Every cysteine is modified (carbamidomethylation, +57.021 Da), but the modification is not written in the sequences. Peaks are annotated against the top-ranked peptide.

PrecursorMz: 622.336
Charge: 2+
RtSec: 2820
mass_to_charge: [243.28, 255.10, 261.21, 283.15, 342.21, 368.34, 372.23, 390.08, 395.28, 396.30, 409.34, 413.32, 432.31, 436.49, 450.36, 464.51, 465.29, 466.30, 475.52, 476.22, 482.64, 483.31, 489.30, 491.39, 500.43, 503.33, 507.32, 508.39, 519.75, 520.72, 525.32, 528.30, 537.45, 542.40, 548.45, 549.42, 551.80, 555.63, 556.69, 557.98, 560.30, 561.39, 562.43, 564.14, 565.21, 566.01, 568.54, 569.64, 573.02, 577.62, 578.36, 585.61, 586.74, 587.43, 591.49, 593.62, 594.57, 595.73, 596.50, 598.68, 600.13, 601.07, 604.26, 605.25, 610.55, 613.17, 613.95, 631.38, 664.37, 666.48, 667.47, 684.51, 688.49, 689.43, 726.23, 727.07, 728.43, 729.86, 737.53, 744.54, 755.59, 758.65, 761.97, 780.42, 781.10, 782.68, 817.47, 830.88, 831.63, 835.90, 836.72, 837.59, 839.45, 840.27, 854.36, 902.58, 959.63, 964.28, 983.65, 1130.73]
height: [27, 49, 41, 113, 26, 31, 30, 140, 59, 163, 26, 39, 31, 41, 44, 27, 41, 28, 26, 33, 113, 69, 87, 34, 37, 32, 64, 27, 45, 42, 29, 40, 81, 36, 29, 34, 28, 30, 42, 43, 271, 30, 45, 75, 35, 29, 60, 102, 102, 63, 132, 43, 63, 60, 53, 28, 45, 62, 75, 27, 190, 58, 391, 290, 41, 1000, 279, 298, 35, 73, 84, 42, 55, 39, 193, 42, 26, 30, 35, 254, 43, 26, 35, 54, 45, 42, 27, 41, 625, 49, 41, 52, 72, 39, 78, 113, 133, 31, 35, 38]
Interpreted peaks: 261.21 -> y(3)+ +GGK, 390.08 -> y(4)+ +E, 489.30 -> y(5)+ +V, 560.30 -> y(6)+ +A, 631.38 -> y(7)+ +A, 744.54 -> y(8)+ +I, 831.63 -> y(9)+ +S, 902.58 -> y(10)+ +A, 959.63 -> y(11)+ +G, 537.45 -> y(12)++ +N, 342.21 -> b(4)+, 413.32 -> b(5)+ +A, 500.43 -> b(6)+ +S, 684.51 -> b(8)+ +IA, 854.36 -> b(10)+ +AV, 983.65 -> b(11)+ +E, 372.23 -> y(4)-H2O+, 395.28 -> b(5)-H2O+, 396.30 -> b(5)-NH3+, 483.31 -> b(6)-NH3+, 666.48 -> b(8)-H2O+, 667.47 -> b(8)-NH3+, 561.39 -> y(6)+ isotope
Assignment: LGNGASIAAVEGGK, near certain
Calculated mass: 1242.6568 Da
Explained intensity: 33%
Bond coverage: 10 of 13
Organism: Bacillus subtilis
Neutral mass: 1242.657 Da
Order not shown by the fragments: L1-G2, G12-K14

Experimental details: Organism: Bacillus subtilis subsp. subtilis str. 168. The peptides come from proteins digested with trypsin. Fragmentation used: CID. Low-resolution MS/MS; allow 0.5 m/z on fragment masses.